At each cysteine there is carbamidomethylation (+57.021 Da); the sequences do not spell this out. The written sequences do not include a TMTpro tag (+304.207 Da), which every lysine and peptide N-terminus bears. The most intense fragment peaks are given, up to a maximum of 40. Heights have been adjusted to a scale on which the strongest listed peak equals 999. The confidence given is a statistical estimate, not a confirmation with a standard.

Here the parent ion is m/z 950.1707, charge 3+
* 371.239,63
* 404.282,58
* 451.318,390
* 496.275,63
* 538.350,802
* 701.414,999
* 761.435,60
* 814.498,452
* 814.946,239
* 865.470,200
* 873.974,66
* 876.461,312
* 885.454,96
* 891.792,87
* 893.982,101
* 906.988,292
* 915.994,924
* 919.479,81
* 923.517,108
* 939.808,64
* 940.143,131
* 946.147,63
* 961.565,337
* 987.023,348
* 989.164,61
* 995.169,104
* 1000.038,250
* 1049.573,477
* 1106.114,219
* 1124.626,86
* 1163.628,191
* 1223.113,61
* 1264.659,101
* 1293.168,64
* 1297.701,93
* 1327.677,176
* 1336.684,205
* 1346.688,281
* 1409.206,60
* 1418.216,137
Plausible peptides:
1. VIEDDPEAVY[Phospho]TTTGGKIPVR (80%)
2. something else (20%)
Precursor neutral mass: 2847.490 Da
Peak annotations: y(3)+ (371.239) | b(1)+ (404.282) | b(4)+ (761.435) | y(13)++ (873.974) | b(5)+ (876.461) | y(15)++ (987.023) | y(19)++ (1223.113)

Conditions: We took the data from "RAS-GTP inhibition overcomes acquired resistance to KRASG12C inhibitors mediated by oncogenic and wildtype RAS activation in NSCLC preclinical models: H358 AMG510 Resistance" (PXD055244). Taxonomy: Homo sapiens. The sample: strain: NCI-H358; material: cells; mixed: parental and AMG510-resistant cells, untreated or AMG510-treated, 3 replicates each. Proteolysis was carried out with trypsin. The instrument used was Q Exactive.